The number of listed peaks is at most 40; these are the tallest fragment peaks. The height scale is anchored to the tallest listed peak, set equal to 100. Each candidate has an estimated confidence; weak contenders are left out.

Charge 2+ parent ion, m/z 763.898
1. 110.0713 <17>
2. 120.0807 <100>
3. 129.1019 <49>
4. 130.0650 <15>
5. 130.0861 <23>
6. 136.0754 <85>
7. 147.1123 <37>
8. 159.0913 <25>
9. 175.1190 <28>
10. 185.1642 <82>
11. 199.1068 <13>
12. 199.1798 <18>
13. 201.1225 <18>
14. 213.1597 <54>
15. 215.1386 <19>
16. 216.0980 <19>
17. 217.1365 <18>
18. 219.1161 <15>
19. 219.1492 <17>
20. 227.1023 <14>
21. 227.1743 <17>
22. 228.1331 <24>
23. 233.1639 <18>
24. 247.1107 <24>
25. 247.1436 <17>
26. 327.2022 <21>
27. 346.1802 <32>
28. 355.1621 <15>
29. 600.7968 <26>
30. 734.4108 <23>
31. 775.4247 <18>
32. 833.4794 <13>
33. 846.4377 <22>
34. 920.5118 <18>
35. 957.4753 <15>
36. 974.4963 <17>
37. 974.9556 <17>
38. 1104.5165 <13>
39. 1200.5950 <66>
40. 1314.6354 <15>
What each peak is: y1 +K (147.1123), y6 (846.4377), y7 +Q (974.4963), y9 +PE (1200.5950), y9++ (600.7968), y10 +N (1314.6354), b2 +VL (213.1597), b3 +N (327.2022), y1-H2O (129.1019), y1-NH3 (130.0861), b8-H2O (957.4753), a2 (185.1642), internal-PE-CO (199.1068), internal-PE (227.1023), internal-LN (228.1331), internal-PEQ (355.1621), imm(F) (120.0807), imm(Y) (136.0754)
Interpretation: VLNPEQFFEYIK
Conf.: secure, 99%
Modifications: none | Chemical formula: C74H107N15O20 | Explained intensity: 62% | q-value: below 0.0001 | Neutral mass: 1525.781 Da | Order not shown by the fragments: V1-L2, P4-E5, F7-I11

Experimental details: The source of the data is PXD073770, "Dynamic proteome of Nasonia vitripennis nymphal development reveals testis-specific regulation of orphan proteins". Source species: Nasonia vitripennis. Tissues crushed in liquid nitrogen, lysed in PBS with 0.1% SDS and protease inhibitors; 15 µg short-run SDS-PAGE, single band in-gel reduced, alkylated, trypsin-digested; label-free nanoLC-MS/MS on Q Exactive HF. Digest: trypsin. Instrument used: Q Exactive HF.